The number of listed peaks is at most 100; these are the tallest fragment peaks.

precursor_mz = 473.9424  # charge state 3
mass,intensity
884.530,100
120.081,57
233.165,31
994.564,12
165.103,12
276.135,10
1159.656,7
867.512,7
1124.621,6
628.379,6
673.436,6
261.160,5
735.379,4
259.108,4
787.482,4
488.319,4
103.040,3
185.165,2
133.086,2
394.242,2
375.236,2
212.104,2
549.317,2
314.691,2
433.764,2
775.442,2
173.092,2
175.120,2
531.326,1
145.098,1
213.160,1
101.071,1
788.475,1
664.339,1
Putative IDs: {"FIFQPNGKIVTR": 0.99}
PTMs: none | Monoisotopic mass: 1418.8034 Da | Explained intensity: 80% | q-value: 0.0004 | Protein match: Tripartite motif-containing protein 2 (TRIM2, Q9C040) | Measured neutral mass: 1418.805 Da | Residues the ladder does not order: F1-I2, F3-Q4, G7-K8, V10-T11
Annotated peaks:
175.120	y1
375.236	y3
488.319	y4
673.436	y6
787.482	y7
394.242	y7^2
884.530	y8
1159.656	y10
261.160	b2
867.512	y8-NH3
433.764	y8-H2O^2
233.165	a2
185.165	int(IV-CO)
212.104	int(PN)
213.160	int(IV)
276.135	int(FQ)
101.071	imm. Q
120.081	imm. F

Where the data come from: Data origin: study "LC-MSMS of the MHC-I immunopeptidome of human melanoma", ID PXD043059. The origin of the sample is Homo sapiens. Experimental condition: extract: MHC class I immunoprecipitated peptides. Prep note: protease digestion skipped. Data were collected on orbitrap.